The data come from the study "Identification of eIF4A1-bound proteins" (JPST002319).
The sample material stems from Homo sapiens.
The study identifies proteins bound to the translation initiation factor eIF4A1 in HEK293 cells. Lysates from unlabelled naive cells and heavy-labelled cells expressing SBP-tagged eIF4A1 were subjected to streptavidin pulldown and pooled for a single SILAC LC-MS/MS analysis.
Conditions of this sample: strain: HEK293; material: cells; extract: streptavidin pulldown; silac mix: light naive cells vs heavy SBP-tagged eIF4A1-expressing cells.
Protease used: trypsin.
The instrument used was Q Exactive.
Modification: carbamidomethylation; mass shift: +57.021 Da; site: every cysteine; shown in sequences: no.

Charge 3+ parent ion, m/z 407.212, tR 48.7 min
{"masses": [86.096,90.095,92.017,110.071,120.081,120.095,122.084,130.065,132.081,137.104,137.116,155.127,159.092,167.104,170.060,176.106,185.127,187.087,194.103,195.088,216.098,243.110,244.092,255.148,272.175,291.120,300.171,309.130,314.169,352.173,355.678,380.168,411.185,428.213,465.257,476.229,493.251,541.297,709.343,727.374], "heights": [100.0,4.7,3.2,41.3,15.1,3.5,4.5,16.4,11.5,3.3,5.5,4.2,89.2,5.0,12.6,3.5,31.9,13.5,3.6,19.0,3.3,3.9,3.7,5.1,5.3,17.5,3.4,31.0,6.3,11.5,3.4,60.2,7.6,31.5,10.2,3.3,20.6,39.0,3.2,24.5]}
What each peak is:
y1 +R[+10.0083]	185.127
y2 +E	314.169
y3 +N	428.213
y4 +L	541.297
y5 +W	727.374
b2 +HG	195.088
b3 +N	309.130
b4 +A	380.168
b5 +L	493.251
y3-NH3	411.185
y5-NH3 2+	355.678
b3-H2O	291.120
b5-NH3	476.229
a4	352.173
a5	465.257
int. NE-CO	216.098
int. GNA	243.110
int. NE	244.092
int. LW-CO	272.175
int. LW	300.171
imm. L/I	86.096
imm. H	110.071
imm. W	159.092
Best hit: HGNALWLNER[+10.0083] (99%)
Modifications: a heavy SILAC label on R10; Calculated monoisotopic mass: 1218.6133 Da; Share of listed intensity explained: 83%; Protein: Propionyl-CoA carboxylase alpha chain, mitochondrial (PCCA, P05165); Protein positions: 279-288